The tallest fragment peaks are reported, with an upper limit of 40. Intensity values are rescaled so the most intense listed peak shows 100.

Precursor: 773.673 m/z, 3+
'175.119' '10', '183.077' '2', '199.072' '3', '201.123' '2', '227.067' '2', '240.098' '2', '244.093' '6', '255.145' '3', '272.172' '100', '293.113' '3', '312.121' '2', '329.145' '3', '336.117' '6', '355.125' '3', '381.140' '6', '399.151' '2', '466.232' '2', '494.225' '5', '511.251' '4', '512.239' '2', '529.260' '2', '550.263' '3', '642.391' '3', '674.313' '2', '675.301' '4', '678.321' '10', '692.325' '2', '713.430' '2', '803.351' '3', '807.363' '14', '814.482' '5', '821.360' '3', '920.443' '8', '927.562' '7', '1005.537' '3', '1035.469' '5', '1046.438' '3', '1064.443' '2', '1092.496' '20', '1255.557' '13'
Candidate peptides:
1. QAESLYEN[Deamidated]QYGDLEQYDPR [0.80]
2. QAESLYENQ[Deamidated]YGDLEQYDPR [0.15]
From protein: CipC protein (BJF96_g9364, A0AA44W9M4) | Species: Verticillium dahliae | Neutral mass: 2317.997 Da
Assignments, assuming the first:
y2 272.17
y9 1092.50
y6 807.36
y10 1255.56
y5 678.32
y1 175.12
y7 920.44
internal N[Deamidated]Q 244.09
internal YGD 336.12
y8 1035.47
b5-18 511.25
b6-17 675.30
y2-17 255.15
b3 329.15
b7-18 803.35
b9-18 1046.44
y4 550.26
internal YE 293.11
b7 821.36
b5 529.26
internal SL 201.12
b6 692.33
b4-17 399.15
b9 1064.44
b6-18 674.31
b5-17 512.24
b2-17 183.08
b3-17 312.12

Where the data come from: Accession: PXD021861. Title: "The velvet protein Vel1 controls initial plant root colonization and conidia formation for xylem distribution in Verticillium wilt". The origin of the sample is Verticillium dahliae JR2. Conditions of this sample: strain: JR2; material: mycelium; medium: potato dextrose medium; time: 72 h growth; extract: GFP-Trap affinity pull-down. Proteolysis: trypsin. Instrument | Q Exactive HF. Multiply charged fragments may be listed at their singly charged m/z, since the data were charge-deconvoluted.